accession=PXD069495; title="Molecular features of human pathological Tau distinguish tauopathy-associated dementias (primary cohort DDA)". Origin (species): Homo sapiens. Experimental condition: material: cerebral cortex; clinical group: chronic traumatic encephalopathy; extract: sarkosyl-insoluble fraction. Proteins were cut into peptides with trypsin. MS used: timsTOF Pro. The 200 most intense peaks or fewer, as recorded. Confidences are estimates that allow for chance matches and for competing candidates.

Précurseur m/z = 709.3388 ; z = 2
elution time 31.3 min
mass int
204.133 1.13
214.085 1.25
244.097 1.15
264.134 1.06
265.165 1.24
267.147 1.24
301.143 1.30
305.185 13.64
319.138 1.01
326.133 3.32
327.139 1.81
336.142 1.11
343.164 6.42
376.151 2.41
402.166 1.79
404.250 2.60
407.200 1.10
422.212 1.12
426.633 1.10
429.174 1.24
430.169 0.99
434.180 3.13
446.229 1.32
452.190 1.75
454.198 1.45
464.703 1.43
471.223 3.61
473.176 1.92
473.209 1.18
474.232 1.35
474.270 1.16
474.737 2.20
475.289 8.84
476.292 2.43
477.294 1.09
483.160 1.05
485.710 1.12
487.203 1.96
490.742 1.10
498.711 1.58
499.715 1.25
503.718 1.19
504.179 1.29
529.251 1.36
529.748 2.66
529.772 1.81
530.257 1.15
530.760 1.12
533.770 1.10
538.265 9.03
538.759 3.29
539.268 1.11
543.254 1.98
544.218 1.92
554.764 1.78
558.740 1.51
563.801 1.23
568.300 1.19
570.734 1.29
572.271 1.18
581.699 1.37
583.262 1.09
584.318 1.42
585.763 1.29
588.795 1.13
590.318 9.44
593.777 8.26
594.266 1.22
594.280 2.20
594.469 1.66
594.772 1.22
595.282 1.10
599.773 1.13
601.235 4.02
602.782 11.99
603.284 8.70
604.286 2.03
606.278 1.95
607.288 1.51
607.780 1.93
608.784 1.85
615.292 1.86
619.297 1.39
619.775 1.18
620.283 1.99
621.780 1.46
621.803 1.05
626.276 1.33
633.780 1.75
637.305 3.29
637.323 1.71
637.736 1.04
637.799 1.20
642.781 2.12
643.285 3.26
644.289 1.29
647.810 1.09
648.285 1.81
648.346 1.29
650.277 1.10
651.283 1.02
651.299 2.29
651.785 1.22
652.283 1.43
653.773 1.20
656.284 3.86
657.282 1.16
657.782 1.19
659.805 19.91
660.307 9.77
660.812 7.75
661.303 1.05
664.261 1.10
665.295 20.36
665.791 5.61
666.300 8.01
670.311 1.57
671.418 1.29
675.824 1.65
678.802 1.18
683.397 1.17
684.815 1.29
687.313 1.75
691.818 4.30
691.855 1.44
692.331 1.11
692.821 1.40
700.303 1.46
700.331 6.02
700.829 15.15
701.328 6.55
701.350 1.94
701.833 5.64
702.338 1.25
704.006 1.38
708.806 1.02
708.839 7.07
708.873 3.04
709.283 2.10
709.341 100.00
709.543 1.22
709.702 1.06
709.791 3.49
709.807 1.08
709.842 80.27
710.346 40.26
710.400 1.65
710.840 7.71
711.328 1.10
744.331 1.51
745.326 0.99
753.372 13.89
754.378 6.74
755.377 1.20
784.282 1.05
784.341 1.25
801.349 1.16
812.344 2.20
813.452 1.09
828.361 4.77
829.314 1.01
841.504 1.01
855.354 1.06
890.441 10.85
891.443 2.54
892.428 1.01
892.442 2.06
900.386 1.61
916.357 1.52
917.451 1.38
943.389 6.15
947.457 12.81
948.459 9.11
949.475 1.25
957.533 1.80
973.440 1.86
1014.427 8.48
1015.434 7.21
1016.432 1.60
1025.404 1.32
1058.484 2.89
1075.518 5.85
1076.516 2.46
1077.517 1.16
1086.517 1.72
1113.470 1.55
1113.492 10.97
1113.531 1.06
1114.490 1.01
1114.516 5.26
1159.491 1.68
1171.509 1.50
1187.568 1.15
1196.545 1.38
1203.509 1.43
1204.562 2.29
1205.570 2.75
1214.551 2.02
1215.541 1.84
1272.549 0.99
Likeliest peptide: VNEQGHYDAVTGK - 99%
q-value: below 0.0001
Organism: Homo sapiens
Residues the ladder does not order: G12-K13
Peak labels:
204.13  y2
305.19  y3
404.25  y4
475.29  y5
590.32  y6
753.37  y7
890.44  y8
947.46  y9
474.23  y9++
1075.52  y10
538.27  y10++
1204.56  y11
602.78  y11++
659.81  y12++
343.16  b3
471.22  b4
665.30  b6
828.36  b7
943.39  b8
1014.43  b9
1113.49  b10
1214.55  b11
607.78  b11++
1058.48  y10-NH3
529.25  y10-H2O++
529.75  y10-NH3++
593.78  y11-H2O++
594.27  y11-NH3++
651.30  y12-NH3++
326.13  b3-NH3
454.20  b4-NH3
648.29  b6-NH3
498.71  b9-H2O++
1196.55  b11-H2O
637.31  a6
700.33  p-H2O++
700.83  p-NH3++
709.34  p++
429.17  internal NEQG
452.19  internal EQGH
473.18  internal GHYD
476.29  y5 iso1
477.29  y5 iso2
594.28  y11-H2O++ iso1
594.77  y11-NH3++ iso1
603.28  y11++ iso1
660.31  y12++ iso1
660.81  y12++ iso2
666.30  b6 iso1
701.33  p-NH3++ iso1
701.83  p-NH3++ iso2
702.34  p-NH3++ iso3
754.38  y7 iso1
755.38  y7 iso2
891.44  y8 iso1
892.44  y8 iso2
948.46  y9 iso1
1015.43  b9 iso1
1016.43  b9 iso2
1076.52  y10 iso1
1077.52  y10 iso2
1114.49  b10 iso1
1205.57  y11 iso1